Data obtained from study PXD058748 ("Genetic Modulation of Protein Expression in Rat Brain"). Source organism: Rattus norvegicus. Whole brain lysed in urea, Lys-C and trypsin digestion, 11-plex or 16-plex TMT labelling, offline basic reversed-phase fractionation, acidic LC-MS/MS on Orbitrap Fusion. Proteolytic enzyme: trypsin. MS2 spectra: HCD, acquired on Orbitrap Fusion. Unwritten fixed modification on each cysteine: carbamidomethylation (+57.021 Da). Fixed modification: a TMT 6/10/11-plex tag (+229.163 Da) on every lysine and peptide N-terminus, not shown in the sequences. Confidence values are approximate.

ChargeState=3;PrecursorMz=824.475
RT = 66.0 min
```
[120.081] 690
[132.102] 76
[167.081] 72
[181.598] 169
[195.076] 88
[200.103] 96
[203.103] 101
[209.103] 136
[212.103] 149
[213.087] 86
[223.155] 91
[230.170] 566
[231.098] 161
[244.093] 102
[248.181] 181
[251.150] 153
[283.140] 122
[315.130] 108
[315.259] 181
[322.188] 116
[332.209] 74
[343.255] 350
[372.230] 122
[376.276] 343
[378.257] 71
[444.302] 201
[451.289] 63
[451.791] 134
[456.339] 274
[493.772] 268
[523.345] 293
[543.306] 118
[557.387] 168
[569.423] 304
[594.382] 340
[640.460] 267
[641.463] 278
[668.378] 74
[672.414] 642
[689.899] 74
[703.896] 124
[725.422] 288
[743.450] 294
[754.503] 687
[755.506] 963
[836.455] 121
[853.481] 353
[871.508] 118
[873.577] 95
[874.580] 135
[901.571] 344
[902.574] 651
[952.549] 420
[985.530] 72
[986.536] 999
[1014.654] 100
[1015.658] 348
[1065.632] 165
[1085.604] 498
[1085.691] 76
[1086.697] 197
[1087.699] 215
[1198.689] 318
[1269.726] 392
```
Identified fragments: y1 at 376.276, y2 at 523.345, y3 at 594.382, y4 at 725.422, y5 at 853.481, y6 at 952.549, y7 at 1065.632, b1 at 343.255, b2 at 444.302, b3 at 557.387, b4 at 672.414, b5 at 743.450, b6 at 871.508, b7 at 986.536, b8 at 1085.604, b9 at 1198.689, b10 at 1269.726, b11²⁺ at 703.896, y5-NH3 at 836.455, a1 at 315.259, AQ internal at 200.103, AH internal at 209.103, HL-CO internal at 223.155, QD internal at 244.093, HL internal at 251.150, DAQ internal at 315.130, LAH internal at 322.188, imm(F) at 120.081, tag ion at 230.170
Top hit: ITLDAQDVLAHLVQMAFK
Confidence: 0.99
Competing matches: nothing close
Modified residues: only the fixed ones
Formula: C107[13C]8H189N25[15N]2O30S
Cleavages seen: 17 of 17
Neutral mass: 2470.403 Da